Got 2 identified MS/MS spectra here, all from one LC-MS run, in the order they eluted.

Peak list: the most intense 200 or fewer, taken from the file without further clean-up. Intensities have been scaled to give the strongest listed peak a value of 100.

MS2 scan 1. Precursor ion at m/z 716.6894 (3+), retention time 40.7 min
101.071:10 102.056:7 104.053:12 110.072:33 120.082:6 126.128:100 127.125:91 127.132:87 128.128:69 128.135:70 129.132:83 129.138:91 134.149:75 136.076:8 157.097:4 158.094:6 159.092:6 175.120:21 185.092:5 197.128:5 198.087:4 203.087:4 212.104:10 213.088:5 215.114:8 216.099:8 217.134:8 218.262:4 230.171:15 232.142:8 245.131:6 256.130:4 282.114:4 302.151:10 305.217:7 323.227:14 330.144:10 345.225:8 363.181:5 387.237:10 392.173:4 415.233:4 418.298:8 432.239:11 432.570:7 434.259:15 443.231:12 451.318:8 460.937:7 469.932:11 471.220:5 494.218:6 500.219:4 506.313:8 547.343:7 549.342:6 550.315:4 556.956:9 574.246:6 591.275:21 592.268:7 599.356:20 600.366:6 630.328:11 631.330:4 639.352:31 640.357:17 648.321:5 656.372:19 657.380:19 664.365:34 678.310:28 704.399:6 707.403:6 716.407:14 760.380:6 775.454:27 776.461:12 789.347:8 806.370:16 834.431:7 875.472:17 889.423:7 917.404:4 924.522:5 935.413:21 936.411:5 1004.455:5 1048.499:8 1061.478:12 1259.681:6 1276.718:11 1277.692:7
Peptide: PFGIQSPGTSQIEQSPMMGR
Confidence: fairly confident, 90%
Peak annotations: 175.12 -> y1, 232.14 -> y2, 363.18 -> y3, 591.28 -> y5, 678.31 -> y6, 806.37 -> y7, 935.41 -> y8, 1048.50 -> y9, 245.13 -> b2, 302.15 -> b3, 415.23 -> b4, 630.33 -> b6, 158.09 -> y1-NH3, 215.11 -> y2-NH3, 574.25 -> y5-NH3, 789.35 -> y7-NH3, 917.40 -> y8-H2O, 217.13 -> a2, 101.07 -> Q immonium, 102.06 -> E immonium, 104.05 -> M immonium, 120.08 -> F immonium, 631.33 -> b6 iso1, 936.41 -> y8 iso1

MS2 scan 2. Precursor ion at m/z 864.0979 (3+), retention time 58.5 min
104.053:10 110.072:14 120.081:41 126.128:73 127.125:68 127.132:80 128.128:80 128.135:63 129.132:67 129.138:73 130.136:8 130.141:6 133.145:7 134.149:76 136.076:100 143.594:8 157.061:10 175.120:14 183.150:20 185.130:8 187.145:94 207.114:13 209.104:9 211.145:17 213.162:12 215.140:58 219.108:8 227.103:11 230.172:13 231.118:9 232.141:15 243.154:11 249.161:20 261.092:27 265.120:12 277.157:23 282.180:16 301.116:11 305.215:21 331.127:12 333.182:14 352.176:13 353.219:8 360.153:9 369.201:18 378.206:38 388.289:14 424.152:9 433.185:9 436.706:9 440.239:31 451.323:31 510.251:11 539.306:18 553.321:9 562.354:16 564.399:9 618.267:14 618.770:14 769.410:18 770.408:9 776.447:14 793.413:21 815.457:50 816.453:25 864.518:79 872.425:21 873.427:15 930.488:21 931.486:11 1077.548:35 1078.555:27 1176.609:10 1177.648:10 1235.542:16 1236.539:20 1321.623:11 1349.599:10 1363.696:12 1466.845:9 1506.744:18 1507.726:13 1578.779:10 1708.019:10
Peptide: TLYLVMEYASGGEVFDYLVAHGR
Confidence: confident, 99%
Peak annotations: 175.12 -> y1, 232.14 -> y2, 369.20 -> y3, 440.24 -> y4, 539.31 -> y5, 815.46 -> y7, 930.49 -> y8, 1077.55 -> y9, 1176.61 -> y10, 1506.74 -> y14, 215.14 -> b2, 378.21 -> b3, 352.18 -> y3-NH3, 187.15 -> a2, 331.13 -> int. SGGE, 104.05 -> M immonium, 110.07 -> H immonium, 120.08 -> F immonium, 136.08 -> Y immonium, 816.45 -> y7 iso1, 931.49 -> y8 iso1, 1078.56 -> y9 iso1

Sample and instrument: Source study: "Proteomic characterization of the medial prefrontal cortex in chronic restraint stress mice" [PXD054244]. This one is from Mus musculus. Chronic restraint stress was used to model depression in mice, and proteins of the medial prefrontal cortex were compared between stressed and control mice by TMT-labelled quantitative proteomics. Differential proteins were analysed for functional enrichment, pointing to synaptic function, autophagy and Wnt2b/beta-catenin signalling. Experimental condition: material: medial prefrontal cortex. Proteolysis was carried out with trypsin. Mass spectrometer: Orbitrap Fusion Lumos.